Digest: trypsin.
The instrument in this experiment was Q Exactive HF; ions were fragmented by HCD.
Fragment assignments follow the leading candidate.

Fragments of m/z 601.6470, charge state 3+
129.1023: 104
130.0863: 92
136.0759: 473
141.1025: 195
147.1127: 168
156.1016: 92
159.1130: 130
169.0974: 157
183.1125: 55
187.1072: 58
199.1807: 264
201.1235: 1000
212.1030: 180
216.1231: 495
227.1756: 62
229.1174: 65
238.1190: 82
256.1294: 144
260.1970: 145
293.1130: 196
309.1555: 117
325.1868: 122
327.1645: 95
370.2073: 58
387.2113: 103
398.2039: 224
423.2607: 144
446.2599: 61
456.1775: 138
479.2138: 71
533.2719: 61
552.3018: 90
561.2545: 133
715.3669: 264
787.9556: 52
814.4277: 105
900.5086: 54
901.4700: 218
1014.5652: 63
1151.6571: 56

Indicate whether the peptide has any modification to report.
Nope.

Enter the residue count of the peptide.
It contains 16 residues.

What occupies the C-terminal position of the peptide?
Lysine [K].

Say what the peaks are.
* 129.1023 = y1-H2O
* 130.0863 = y1-NH3
* 136.0759 = Y immonium
* 141.1025 = PA-CO internal
* 147.1127 = y1
* 159.1130 = SV-CO internal
* 169.0974 = PA internal
* 187.1072 = SV internal
* 201.1235 = a2
* 229.1174 = b2
* 238.1190 = PAS-H2O internal
* 256.1294 = PAS internal
* 260.1970 = y2
* 293.1130 = YE internal
* 327.1645 = PASA internal
* 398.2039 = PASAA internal
* 423.2607 = y3
* 456.1775 = YEY internal
* 479.2138 = SVYE internal
* 552.3018 = y4
* 715.3669 = y5
* 814.4277 = y6
* 901.4700 = y7
* 1014.5652 = y8

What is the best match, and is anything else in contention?
DIPASAAYLSVYEYLK
Est. probability: 99%
Also possible: n/a

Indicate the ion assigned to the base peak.
Peak at m/z 201.1235, assigned a2: the first 2 residues (DI), charge 1+, minus CO.

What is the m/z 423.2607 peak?
What appears at m/z 423.2607 is y3, namely the last 3 residues (YLK), charge 1+.